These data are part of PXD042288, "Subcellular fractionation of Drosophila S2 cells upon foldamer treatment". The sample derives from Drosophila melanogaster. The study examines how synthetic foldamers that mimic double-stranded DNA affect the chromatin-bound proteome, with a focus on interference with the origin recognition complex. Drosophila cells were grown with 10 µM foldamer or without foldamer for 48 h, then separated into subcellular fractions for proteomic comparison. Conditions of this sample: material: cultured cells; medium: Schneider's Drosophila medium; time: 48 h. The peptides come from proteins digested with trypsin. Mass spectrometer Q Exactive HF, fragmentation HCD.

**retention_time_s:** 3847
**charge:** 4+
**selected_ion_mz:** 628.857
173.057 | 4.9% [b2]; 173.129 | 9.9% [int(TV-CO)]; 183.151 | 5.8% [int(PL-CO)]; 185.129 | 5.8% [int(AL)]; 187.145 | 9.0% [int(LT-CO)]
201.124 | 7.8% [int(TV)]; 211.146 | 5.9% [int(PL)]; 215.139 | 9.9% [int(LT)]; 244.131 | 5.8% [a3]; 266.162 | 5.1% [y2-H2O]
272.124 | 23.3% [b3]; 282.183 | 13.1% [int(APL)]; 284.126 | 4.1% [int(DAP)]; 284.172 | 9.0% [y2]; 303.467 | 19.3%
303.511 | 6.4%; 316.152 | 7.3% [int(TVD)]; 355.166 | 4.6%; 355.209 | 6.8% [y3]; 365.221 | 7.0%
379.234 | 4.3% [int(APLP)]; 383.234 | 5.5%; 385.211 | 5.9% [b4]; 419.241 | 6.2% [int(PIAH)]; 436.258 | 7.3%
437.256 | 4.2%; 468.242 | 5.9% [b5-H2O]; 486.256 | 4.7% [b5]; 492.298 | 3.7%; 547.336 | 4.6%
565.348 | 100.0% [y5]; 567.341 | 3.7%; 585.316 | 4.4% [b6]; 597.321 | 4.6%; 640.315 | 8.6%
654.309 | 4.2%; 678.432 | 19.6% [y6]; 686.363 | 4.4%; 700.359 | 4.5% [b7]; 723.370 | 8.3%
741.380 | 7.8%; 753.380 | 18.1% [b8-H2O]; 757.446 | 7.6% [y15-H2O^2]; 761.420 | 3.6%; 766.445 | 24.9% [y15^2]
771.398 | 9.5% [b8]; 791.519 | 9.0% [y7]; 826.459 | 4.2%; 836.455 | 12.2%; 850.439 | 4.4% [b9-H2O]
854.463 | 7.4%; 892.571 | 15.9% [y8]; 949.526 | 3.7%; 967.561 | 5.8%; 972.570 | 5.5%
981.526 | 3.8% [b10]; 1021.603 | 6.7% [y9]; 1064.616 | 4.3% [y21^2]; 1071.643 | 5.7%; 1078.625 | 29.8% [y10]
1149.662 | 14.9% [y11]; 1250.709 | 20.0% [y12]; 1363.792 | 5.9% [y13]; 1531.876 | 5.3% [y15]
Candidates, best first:
1. DGVLTVDAPLPALTAGETLIPIAHK - secure, 99%
Mods: none
Elemental formula: C114H190N28O35
Calculated monoisotopic mass: 2511.3948 Da
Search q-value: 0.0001
Measured neutral mass: 2511.399 Da